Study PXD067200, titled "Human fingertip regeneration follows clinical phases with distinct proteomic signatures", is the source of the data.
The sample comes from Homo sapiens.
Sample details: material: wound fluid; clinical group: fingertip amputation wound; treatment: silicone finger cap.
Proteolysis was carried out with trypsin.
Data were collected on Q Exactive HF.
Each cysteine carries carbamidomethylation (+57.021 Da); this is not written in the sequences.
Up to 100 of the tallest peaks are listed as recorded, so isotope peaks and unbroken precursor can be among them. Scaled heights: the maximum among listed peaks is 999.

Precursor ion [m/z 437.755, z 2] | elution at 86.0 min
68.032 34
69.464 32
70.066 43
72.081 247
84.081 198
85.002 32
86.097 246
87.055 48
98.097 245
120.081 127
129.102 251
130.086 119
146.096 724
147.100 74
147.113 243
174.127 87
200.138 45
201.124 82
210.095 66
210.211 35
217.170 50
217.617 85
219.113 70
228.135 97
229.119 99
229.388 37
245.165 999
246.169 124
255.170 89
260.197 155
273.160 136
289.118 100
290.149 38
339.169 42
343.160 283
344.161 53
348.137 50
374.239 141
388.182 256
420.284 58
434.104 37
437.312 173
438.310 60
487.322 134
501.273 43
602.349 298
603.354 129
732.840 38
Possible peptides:
1) [Delta:H(2)C(2)]-VFDINLK (confidence 85%)
Monoisotopic mass: 873.4960 Da; Explained intensity: 70%; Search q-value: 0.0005; Taxon: Homo sapiens; Neutral mass: 873.495 Da; Residues the ladder does not order: V1-F2
Ions assigned: 245.165 (a2), 602.349 (y5), 343.160 (internal DIN), 388.182 (b3), 129.102 (y1-H2O), 72.081 (V immonium), 86.097 (L/I immonium), 98.097 (a1), 147.113 (y1), 84.081 (K-NH3 immonium), 260.197 (y2), 374.239 (y3), 273.160 (b2), 487.322 (y4), 603.354 (y5 isotope), 120.081 (F immonium), 246.169 (a2 isotope), 130.086 (y1-NH3), 229.119 (internal DI), 228.135 (internal IN), 201.124 (internal DI-CO), 344.161 (internal DIN isotope), 87.055 (N immonium), 200.138 (internal IN-CO), 501.273 (b4)